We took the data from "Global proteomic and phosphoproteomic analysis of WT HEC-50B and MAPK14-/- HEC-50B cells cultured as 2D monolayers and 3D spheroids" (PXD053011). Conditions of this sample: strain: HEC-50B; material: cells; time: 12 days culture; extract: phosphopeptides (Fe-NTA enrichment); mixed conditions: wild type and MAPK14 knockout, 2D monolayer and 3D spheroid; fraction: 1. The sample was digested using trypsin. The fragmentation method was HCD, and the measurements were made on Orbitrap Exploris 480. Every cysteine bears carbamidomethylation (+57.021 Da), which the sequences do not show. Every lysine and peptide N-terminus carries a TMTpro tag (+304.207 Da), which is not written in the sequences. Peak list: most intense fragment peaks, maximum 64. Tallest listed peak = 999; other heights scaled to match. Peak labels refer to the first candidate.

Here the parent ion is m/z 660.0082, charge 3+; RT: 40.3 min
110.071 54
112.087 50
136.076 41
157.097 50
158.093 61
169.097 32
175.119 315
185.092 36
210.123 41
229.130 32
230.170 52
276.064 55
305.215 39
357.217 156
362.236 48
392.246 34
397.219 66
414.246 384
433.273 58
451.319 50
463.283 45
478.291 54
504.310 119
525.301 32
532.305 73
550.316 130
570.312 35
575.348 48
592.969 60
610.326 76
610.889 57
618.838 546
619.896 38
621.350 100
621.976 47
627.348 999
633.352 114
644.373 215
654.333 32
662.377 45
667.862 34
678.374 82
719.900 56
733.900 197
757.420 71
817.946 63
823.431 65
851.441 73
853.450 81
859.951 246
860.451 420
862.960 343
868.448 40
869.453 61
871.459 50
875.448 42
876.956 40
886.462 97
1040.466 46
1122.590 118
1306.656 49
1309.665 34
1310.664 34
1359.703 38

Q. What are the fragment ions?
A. 175.119 -> y1; 414.246 -> y4; 757.420 -> y7; 886.462 -> y8; 570.312 -> y10++; 618.838 -> y11++; 362.236 -> b1; 433.273 -> b2; 504.310 -> b3; 575.348 -> b4; 158.093 -> y1-NH3; 229.130 -> y2-NH3; 397.219 -> y4-NH3; 868.448 -> y8-H2O; 1122.590 -> y10-NH3; 610.326 -> y11-NH3++; 644.373 -> b5-H3PO4; 733.900 -> b12-H3PO4++; 817.946 -> b14-H3PO4++; 627.348 -> prec-H3PO4+++; 654.333 -> prec-NH3+++; 169.097 -> int. PA; 112.087 -> immonium R-NH3; 305.215 -> intact tag

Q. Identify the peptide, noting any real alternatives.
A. GAAAS[Phospho]PPRELTEPAAR
Probability correct: 99%
Not ruled out: none

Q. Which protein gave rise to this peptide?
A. Protein downstream neighbor of Son (DONSON, Q9NYP3), residues 30 to 45.

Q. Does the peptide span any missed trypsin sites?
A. 1 altogether: after R8.

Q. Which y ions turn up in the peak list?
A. y1, y4, y7, y8, y10 and y11.